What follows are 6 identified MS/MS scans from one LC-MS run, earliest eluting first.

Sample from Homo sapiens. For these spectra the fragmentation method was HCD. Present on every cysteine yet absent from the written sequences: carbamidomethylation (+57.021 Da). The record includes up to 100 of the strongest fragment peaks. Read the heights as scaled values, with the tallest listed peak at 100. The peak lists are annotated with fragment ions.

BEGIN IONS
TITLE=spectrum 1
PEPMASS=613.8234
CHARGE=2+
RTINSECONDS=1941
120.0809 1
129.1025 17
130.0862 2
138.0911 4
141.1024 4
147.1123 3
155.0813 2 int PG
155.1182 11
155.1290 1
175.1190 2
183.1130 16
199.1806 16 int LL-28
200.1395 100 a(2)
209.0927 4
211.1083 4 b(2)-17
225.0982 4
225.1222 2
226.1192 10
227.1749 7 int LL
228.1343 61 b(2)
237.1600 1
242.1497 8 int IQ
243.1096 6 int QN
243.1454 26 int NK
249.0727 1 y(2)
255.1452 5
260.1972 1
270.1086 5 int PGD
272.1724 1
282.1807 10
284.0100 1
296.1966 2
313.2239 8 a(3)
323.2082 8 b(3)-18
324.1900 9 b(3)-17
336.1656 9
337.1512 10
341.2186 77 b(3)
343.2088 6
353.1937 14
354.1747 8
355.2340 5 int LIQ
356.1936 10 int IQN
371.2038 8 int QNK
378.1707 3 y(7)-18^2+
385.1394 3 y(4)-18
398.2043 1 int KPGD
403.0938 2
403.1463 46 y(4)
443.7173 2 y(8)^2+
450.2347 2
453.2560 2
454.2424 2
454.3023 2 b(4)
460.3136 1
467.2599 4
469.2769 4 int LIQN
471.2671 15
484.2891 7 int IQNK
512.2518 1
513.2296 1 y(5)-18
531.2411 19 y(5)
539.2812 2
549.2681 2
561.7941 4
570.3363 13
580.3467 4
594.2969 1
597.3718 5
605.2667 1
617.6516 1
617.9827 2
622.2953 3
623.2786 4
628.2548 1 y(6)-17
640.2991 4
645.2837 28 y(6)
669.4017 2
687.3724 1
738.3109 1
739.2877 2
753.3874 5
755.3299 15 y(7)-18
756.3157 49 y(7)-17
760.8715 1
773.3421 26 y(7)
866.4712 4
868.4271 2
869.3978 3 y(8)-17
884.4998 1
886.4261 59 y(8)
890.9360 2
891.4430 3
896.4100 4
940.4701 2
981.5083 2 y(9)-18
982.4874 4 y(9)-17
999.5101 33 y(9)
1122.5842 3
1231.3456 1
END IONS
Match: NLLIQNKPGDD
Match confidence: 99%
Could also be: none
Formula: C52H87N15O19
Calculated mass: 1225.6303 Da
Precursor error: +1.6 ppm
Bonds covered: 7 of 10
Source protein: Nuclear pore complex protein Nup214 (NUP214, P35658)
Protein's organism: Homo sapiens
Residues whose order the peaks leave open: N1-L2, P8-G9

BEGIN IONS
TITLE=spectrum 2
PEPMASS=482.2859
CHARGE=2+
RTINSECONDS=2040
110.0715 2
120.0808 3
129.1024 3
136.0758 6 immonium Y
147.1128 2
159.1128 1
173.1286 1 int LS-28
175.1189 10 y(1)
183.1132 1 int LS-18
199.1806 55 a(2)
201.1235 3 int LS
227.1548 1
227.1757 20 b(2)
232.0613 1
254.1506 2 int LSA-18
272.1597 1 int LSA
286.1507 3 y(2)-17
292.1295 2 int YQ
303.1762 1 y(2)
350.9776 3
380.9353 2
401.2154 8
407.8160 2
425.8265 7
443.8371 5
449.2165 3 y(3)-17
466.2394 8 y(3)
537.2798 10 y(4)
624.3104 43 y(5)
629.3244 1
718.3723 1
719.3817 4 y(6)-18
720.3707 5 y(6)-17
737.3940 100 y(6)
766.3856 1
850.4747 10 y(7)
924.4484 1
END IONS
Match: IILSAYQR
Match confidence: 99%
Could also be: none
Formula: C44H74N12O12
Calculated mass: 962.5549 Da
Precursor error: +2.4 ppm
Bonds covered: 7 of 7
Source protein: Nuclear pore complex protein Nup88 (NUP88, Q99567)
Protein's organism: Homo sapiens
Residues whose order the peaks leave open: none

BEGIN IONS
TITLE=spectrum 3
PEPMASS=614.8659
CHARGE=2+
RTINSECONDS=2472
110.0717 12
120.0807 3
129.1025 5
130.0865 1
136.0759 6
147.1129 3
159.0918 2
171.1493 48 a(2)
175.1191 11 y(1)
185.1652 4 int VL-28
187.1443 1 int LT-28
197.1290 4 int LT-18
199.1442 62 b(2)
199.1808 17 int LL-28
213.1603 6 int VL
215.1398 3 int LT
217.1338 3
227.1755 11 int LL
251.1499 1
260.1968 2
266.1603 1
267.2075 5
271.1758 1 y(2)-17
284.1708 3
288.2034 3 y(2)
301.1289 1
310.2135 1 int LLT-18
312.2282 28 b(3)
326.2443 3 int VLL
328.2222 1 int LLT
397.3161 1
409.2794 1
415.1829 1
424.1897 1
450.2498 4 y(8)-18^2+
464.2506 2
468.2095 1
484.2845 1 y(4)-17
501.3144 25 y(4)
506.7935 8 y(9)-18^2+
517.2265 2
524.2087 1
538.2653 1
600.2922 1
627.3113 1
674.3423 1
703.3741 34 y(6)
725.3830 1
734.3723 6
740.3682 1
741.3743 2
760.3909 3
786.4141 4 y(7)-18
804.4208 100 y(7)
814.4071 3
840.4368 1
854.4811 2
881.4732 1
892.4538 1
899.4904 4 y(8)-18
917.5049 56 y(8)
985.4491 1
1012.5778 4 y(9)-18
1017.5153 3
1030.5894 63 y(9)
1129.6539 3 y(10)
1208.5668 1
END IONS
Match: VVLLTSDNVIR
Match confidence: 99%
Could also be: none
Formula: C54H97N15O17
Calculated mass: 1227.7187 Da
Precursor error: -1.2 ppm
Bonds covered: 8 of 10
Source protein: Nuclear pore complex protein Nup88 (NUP88, Q99567)
Protein's organism: Homo sapiens
Residues whose order the peaks leave open: S6-D7, N8-V9

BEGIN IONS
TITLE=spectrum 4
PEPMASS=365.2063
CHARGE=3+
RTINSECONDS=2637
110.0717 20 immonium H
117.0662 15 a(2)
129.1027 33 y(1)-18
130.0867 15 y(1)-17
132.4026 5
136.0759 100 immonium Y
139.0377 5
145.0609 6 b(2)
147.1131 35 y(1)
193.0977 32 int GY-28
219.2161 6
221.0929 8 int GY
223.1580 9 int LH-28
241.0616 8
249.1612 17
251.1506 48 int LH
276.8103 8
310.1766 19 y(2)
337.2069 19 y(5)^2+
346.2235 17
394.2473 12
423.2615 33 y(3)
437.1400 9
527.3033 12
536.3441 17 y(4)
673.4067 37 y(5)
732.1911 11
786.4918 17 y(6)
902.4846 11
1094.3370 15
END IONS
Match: SGYLHLLYK
Match confidence: 99%
Could also be: none
Formula: C53H80N12O13
Calculated mass: 1092.5968 Da
Precursor error: +0.3 ppm
Bonds covered: 7 of 8
Source protein: Nuclear pore complex protein Nup214 (NUP214, P35658)
Protein's organism: Homo sapiens
Residues whose order the peaks leave open: S1-G2

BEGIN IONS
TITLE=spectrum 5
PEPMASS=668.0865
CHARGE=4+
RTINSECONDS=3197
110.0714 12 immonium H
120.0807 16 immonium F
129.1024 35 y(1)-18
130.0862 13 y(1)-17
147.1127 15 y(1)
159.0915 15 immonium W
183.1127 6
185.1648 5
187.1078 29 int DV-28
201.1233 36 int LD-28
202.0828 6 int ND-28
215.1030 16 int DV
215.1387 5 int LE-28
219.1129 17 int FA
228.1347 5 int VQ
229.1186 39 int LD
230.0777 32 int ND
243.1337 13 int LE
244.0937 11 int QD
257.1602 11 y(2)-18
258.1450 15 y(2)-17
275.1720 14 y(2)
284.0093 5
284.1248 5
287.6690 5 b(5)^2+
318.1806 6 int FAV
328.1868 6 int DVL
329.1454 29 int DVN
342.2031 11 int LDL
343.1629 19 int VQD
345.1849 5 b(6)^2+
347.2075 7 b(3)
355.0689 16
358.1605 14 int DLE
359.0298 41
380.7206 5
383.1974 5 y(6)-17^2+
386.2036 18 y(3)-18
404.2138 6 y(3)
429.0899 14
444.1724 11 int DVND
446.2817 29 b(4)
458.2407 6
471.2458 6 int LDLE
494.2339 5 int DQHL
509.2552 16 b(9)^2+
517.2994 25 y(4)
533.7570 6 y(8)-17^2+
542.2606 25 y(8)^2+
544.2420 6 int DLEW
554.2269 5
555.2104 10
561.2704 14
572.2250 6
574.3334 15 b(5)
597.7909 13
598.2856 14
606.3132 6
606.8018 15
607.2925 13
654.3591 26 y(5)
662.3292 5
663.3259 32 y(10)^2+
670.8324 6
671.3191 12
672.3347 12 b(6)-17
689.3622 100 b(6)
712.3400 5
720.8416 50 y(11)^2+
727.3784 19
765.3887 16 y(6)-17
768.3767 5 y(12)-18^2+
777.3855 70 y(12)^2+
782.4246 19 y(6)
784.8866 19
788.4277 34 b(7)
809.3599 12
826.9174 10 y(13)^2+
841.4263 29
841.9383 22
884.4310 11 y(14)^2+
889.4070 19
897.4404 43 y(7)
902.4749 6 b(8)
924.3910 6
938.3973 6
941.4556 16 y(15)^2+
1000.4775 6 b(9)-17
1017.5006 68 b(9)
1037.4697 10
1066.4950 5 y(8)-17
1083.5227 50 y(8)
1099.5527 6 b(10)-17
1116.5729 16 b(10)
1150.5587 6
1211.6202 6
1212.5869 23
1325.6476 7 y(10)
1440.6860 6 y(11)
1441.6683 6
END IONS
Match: KFAVQDVNDVLDLEWDQHLEQK
Match confidence: 99%
Could also be: none
Formula: C119H181N31O39
Calculated mass: 2668.3133 Da
Precursor error: +1.3 ppm
Bonds covered: 18 of 21
Source protein: Nuclear pore complex protein Nup214 (NUP214, P35658)
Protein's organism: Homo sapiens
Residues whose order the peaks leave open: K1-A3, L13-E14

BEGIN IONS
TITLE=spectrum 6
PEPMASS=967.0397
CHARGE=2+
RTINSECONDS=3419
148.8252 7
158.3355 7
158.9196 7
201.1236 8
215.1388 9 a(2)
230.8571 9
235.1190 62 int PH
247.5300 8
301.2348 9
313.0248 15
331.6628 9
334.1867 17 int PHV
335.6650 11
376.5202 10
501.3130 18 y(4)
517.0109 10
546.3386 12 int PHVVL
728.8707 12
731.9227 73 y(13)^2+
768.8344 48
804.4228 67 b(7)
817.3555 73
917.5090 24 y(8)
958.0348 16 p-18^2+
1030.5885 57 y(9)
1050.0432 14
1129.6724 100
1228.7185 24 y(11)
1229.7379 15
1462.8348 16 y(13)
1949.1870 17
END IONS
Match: EILDPHVVLLTSDNVIR
Match confidence: 90%
Could also be: none
Formula: C86H145N23O27
Calculated mass: 1932.0680 Da
Precursor error: -1.6 ppm
Bonds covered: 6 of 16
Source protein: Nuclear pore complex protein Nup88 (NUP88, Q99567)
Protein's organism: Homo sapiens
Residues whose order the peaks leave open: E1-D4, P5-H6, L10-D13, N14-R17